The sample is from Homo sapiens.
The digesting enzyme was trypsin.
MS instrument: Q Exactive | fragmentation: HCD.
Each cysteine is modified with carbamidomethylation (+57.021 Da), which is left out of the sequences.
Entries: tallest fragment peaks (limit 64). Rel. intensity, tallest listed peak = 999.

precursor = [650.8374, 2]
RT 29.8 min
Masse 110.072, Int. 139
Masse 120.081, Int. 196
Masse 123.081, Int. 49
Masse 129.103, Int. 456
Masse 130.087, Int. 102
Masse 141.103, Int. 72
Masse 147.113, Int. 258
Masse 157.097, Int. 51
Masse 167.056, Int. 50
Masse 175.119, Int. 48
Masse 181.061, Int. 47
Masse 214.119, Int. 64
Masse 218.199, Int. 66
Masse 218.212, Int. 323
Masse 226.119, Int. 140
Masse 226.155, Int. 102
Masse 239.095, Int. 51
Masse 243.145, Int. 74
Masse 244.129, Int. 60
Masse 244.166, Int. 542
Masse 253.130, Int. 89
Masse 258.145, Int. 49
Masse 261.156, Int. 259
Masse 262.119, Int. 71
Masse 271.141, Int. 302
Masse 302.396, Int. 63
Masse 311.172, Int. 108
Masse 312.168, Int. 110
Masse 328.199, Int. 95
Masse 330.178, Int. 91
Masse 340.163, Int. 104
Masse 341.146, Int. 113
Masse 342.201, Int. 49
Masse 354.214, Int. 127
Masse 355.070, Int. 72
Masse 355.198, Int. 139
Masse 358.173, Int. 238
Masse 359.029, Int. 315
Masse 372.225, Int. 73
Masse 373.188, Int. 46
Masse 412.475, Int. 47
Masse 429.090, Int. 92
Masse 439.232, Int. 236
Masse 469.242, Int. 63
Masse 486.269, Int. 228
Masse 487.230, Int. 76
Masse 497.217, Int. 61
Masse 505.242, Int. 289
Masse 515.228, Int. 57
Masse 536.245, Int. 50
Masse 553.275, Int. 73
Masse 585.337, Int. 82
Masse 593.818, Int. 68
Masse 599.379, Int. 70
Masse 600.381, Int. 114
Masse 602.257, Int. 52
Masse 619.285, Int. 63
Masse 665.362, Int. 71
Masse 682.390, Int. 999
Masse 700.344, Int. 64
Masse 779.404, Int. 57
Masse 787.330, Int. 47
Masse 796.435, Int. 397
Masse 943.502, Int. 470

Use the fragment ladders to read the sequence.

Precursor m/z 650.8374 at 2+ works out to 1299.660 Da neutral mass.

y series, read from the C-terminus, beginning at water plus a proton (19.018):
y1 147.113: +128.095 = K
y2 244.166: +97.053 = P
y3 372.225: +128.059 = Q
y4 486.269: +114.044 = N
y5 585.337: +99.068 = V
y6 682.390: +97.053 = P
y7 796.435: +114.045 = N
y8 943.502: +147.067 = F
Mass difference, last y ion to MH+: 357.17 = a stretch that the mass alone does not identify

b series, N-terminal end first, starting from the mass of a proton (1.007):
b 358.173: +357.166 = a stretch that the mass alone does not identify
b 505.242: +147.069 = F
b 619.285: +114.043 = N

Combined: <gap 357.166>FNPVNQPK. These steps give only the mass of each gap.

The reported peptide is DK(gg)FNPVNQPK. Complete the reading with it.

357.166 Da is DK(gg), whose residues add up to 357.165.
The peptide's calculated mass is 1299.657 Da.

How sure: secure, 99%
Interpreted peaks: y1+ +K at 147.113 | y2+ +P at 244.166 | y3+ +Q at 372.225 | y4+ +N at 486.269 | y5+ +V at 585.337 | y6+ +P at 682.390 | y7+ +N at 796.435 | y8+ +F at 943.502 | b2+ +DK(gg) at 358.173 | b3+ +F at 505.242 | b4+ +N at 619.285 | y1-H2O+ at 129.103 | y1-NH3+ at 130.087 | y2-H2O+ at 226.155 | y3-H2O+ at 354.214 | y3-NH3+ at 355.198 | y4-NH3+ at 469.242 | y6-NH3+ at 665.362 | y7-NH3+ at 779.404 | b2-H2O+ at 340.163 | b2-NH3+ at 341.146 | b3-H2O+ at 487.230 | b4-NH3+ at 602.257 | a2+ at 330.178 | internal-VN at 214.119 | internal-QP at 226.119 | internal-FN at 262.119 | internal-NPV at 311.172 | internal-PVNQ at 439.232 | imm F at 120.081